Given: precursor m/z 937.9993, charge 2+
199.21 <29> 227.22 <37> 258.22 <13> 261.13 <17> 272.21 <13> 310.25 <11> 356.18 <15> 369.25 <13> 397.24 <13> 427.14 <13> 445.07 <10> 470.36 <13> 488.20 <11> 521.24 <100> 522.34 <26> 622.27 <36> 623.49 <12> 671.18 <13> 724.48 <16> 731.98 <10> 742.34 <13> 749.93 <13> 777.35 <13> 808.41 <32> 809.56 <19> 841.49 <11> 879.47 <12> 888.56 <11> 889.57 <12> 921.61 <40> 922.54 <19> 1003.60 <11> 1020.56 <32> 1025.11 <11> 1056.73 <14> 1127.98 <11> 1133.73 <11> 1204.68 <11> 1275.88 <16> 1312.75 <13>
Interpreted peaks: {"a2": 199.21, "b2": 227.22, "y3": 261.13, "b3": 356.18, "y5": 521.24, "y5+i": 522.34, "y6": 622.27, "b6": 671.18, "b7-18": 724.48, "b7": 742.34, "y7": 808.41, "y7+i": 809.56, "y8": 921.61, "y8+i": 922.54, "y9-17": 1003.60, "y9": 1020.56, "y10": 1133.73, "y11": 1204.68}
First choice: LLEEDAALVIWTPYGGK
Reliability: 99%
Mods: none
Chemical formula: C88H135N19O26
Backbone bonds with an ion: 10 of 16
Neutral mass: 1873.984 Da
Residues whose order the peaks leave open: E4-A6, P13-Y14, G15-K17

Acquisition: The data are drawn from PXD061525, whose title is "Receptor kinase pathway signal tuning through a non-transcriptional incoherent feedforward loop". The sample was obtained from Arabidopsis thaliana. The sample: treatment: CLE45 peptide; material: seedlings; dose: 20 nM; time: 2 h treatment; extract: anti-GFP immunoprecipitate, MAKR5 gel band 60-100 kDa. Protease used: trypsin. Spectra were acquired on Orbitrap Fusion. Fragment m/z values are accurate only to about 0.5.